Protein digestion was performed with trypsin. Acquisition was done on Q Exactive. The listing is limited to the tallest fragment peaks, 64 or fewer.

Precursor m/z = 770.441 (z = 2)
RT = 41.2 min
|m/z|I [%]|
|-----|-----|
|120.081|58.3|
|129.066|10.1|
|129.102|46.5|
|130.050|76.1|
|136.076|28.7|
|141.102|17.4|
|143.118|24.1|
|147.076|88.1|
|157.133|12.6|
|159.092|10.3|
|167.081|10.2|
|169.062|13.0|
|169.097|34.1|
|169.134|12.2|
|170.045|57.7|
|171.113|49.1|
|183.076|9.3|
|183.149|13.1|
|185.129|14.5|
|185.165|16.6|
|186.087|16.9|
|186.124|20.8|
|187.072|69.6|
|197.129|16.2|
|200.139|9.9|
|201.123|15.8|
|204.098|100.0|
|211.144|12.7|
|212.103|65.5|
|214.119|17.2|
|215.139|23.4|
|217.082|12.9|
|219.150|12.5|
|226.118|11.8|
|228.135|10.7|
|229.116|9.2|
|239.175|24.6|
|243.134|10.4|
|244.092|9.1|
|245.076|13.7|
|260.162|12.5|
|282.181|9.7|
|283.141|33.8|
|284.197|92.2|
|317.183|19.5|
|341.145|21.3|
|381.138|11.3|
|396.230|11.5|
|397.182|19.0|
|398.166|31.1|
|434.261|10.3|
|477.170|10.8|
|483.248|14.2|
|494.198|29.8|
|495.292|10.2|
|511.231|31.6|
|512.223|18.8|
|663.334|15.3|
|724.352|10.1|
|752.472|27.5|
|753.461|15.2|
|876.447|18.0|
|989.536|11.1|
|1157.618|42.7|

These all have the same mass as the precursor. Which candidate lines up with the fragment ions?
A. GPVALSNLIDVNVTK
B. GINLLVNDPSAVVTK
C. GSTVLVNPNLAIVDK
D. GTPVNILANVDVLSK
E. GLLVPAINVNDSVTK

GLLVPAINVNDSVTK, option E. Matched b and y fragment ions: 0 for A, 1 for B, 0 for C, 0 for D and 7 for E.

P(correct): 99%
Peak identities:
- 129.102: y1-H2O
- 143.118: a2
- 171.113: b2
- 284.197: b3
- 434.261: y4
- 663.334: y6
- 876.447: y8
- 989.536: y9
- 1157.618: y11